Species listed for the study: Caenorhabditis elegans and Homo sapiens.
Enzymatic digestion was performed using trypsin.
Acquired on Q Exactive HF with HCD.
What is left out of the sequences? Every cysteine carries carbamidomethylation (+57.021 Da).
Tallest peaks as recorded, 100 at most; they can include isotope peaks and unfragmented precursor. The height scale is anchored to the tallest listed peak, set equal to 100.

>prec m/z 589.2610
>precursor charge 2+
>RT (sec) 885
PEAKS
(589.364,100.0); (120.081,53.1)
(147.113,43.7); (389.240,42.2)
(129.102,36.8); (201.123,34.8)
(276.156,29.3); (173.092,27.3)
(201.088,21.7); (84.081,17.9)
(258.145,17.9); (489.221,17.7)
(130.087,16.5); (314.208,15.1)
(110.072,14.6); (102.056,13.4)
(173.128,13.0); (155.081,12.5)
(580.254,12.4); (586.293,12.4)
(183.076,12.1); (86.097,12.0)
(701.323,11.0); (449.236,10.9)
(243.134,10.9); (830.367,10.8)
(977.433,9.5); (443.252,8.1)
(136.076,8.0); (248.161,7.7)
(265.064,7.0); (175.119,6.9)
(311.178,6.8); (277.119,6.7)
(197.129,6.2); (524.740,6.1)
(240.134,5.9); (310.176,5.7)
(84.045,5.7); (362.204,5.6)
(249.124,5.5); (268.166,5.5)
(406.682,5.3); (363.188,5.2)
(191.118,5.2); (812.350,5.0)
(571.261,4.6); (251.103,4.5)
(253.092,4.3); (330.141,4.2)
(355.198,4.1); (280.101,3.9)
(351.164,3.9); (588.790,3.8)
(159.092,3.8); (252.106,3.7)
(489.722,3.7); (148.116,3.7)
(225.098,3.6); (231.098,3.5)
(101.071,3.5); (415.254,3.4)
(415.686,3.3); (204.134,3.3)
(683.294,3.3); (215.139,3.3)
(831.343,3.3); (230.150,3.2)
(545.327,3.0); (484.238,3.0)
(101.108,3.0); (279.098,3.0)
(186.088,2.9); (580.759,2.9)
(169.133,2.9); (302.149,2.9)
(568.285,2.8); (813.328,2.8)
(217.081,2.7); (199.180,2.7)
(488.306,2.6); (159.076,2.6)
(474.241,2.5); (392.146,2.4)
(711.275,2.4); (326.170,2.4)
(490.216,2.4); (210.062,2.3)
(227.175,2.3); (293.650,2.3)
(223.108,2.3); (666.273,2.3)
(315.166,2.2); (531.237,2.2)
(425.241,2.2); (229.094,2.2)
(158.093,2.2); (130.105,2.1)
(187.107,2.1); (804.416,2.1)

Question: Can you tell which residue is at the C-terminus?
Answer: K, lysine.

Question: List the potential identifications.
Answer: EAFEDHSNTK
Confidence: near certain

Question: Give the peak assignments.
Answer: 147.113 -> y1, 248.161 -> y2, 362.204 -> y3, 449.236 -> y4, 586.293 -> y5, 293.650 -> y5^2+, 701.323 -> y6, 351.164 -> y6^2+, 830.367 -> y7, 415.686 -> y7^2+, 977.433 -> y8, 489.221 -> y8^2+, 524.740 -> y9^2+, 201.088 -> b2, 129.102 -> y1-H2O, 130.087 -> y1-NH3, 230.150 -> y2-H2O, 568.285 -> y5-H2O, 812.350 -> y7-H2O, 406.682 -> y7-H2O^2+, 183.076 -> b2-H2O, 330.141 -> b3-H2O, 711.275 -> b6-H2O, 102.056 -> a1, 173.092 -> a2, 580.254 -> precursor-H2O^2+, 225.098 -> int HS, 249.124 -> int FE-CO, 253.092 -> int DH, 277.119 -> int FE, 392.146 -> int FED, 84.045 -> imm. E-H2O, 84.081 -> imm. K-NH3, 101.108 -> imm. K, 110.072 -> imm. H, 120.081 -> imm. F, 130.105 -> y1-H2O isotope, 148.116 -> y1 isotope, 489.722 -> y8^2+ isotope, 580.759 -> precursor-H2O^2+ isotope

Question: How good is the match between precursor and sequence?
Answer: The theoretical m/z is 589.2596, which gives an error of +2.3 ppm.

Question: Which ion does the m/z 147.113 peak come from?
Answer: m/z 147.113 is identified as y1, representing the last residue (K), charge 1+.

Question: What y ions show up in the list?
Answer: y1, y2, y3, y4, y5, y6, y7, y8 and y9.

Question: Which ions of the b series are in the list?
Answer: b2.